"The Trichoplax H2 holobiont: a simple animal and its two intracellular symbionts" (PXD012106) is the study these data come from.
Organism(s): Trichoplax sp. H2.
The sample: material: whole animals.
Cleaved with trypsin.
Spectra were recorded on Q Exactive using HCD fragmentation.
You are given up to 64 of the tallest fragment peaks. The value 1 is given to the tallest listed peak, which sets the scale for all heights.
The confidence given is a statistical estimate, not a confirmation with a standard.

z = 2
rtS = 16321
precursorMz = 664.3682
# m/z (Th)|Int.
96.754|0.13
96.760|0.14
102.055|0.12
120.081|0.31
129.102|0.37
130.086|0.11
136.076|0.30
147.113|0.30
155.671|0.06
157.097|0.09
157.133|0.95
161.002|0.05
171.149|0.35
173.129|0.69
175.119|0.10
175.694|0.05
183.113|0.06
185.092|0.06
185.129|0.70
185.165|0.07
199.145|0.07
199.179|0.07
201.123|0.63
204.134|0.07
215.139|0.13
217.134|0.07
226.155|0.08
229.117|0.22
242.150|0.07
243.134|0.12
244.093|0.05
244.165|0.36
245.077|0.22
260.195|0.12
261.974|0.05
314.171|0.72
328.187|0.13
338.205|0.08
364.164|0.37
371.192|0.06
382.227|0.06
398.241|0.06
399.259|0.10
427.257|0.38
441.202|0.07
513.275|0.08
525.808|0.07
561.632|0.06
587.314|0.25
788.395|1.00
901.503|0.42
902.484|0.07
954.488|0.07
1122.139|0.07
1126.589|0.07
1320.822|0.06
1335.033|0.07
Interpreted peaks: y1 +K = 147.113 | y2 +G = 204.134 | y3 +C[Carbamidomethyl] = 364.164 | y7 = 788.395 | b2 +AI = 185.129 | b3 +E = 314.171 | b4 +I = 427.257 | y1-H2O = 129.102 | y1-NH3 = 130.086 | y10-NH3 = 1126.589 | a2 = 157.133 | a4 = 399.259 | DL-CO internal = 201.123 | IE-CO internal = 215.139 | DL internal = 229.117 | IE internal = 243.134 | DLV internal = 328.187 | E immonium = 102.055
Best match: AIEILPDLVC[Carbamidomethyl]GK
P(correct): 99%
Molecular formula: C59H102N14O18S
Calculated monoisotopic mass: 1326.7217 Da
Precursor error: +0.1 ppm
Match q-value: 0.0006
Source protein: T-complex protein 1 subunit theta (TRIADDRAFT_25783, B3RYD2)
Neutral mass: 1326.722 Da